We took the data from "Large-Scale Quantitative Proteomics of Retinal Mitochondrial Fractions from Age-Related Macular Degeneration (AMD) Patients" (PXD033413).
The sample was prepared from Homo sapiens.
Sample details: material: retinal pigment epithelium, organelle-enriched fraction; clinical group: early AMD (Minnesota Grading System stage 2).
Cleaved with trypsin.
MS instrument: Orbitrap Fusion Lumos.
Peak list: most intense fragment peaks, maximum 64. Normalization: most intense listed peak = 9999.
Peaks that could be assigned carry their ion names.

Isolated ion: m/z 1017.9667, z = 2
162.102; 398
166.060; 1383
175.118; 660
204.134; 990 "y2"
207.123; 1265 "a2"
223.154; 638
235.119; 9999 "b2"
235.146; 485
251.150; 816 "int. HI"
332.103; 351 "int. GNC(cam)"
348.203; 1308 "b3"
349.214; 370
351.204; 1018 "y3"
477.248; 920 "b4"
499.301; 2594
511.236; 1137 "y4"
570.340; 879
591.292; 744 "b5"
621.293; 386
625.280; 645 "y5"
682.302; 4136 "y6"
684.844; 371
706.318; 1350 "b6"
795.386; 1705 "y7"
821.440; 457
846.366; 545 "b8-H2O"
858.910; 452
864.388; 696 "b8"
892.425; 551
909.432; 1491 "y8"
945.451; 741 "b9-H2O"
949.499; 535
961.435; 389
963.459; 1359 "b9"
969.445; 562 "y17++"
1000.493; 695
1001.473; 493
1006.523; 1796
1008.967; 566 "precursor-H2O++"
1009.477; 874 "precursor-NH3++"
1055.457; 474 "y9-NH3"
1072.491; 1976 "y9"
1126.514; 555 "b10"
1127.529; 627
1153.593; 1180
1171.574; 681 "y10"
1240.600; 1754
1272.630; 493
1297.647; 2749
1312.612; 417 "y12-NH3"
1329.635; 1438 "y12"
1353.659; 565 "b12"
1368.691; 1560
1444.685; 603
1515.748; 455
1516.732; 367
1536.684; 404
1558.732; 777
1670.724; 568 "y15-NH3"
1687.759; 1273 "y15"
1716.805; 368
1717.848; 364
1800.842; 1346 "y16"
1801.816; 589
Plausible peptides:
1. PHIENDGTVYNIGNC(cam)FGK, probability 99%
Mods: carbamidomethylation on C15 | Molecular formula: C88H131N25O29S | Calculated monoisotopic mass: 2033.9265 Da | Error: -3.8 ppm | Specificity: one end was not made by the enzyme | Stretches of unproven order: G7-T8, G17-K18